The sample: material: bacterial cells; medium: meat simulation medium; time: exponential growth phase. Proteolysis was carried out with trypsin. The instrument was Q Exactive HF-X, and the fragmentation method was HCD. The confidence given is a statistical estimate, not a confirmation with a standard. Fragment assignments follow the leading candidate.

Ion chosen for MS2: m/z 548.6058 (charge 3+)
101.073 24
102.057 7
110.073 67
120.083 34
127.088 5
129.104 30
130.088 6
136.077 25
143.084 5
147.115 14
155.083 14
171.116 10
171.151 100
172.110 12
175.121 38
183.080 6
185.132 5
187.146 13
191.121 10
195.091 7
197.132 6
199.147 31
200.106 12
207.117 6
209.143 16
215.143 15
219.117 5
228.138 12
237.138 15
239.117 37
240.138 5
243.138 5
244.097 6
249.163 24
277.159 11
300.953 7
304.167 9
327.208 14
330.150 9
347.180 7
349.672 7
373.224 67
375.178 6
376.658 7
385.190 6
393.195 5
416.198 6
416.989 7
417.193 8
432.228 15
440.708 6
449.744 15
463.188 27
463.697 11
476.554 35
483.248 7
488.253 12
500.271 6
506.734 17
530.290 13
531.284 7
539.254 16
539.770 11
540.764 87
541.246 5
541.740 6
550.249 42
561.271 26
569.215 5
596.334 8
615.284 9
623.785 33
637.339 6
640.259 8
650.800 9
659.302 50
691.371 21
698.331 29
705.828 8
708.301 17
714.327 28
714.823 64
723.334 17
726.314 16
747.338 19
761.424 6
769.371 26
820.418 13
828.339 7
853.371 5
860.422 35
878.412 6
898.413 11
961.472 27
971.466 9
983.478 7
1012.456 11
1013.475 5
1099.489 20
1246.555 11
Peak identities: 101.07: imm. Q, 102.06: imm. E, 110.07: imm. H, 120.08: imm. F, 171.15: a2+, 172.11: int QA-CO, 175.12: y1+, 191.12: int AF-CO, 199.15: b2+, 200.11: int QA, 219.12: int AF, 228.14: int VQ, 244.10: int NE, 304.17: y2+, 327.21: b3+, 349.67: y5++, 385.19: y6++, 432.23: y3+, 440.71: y7-H2O++, 506.73: y8++, 541.25: y9-H2O++, 541.74: y9-NH3++, 550.25: y9++, 561.27: y4+, 623.79: y10++, 659.30: y11++, 698.33: y5+, 714.33: y12-H2O++, 714.82: y12-NH3++, 723.33: y12++, 769.37: y6+, 898.41: y7+, 1012.46: y8+, 1099.49: y9+, 1246.56: y10+
Peptide candidates:
1. VVQAFSNEAHEQER (0.99)
Mods: none
Calculated mass: 1642.7699 Da
Precursor mass error: +15.6 ppm
Intensity explained: 47%
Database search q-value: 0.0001
From protein: Multidrug resistance ABC transporter ATP-binding and permease protein (RAK27_04810, A0AAW9JRP8)
Measured neutral mass: 1642.796 Da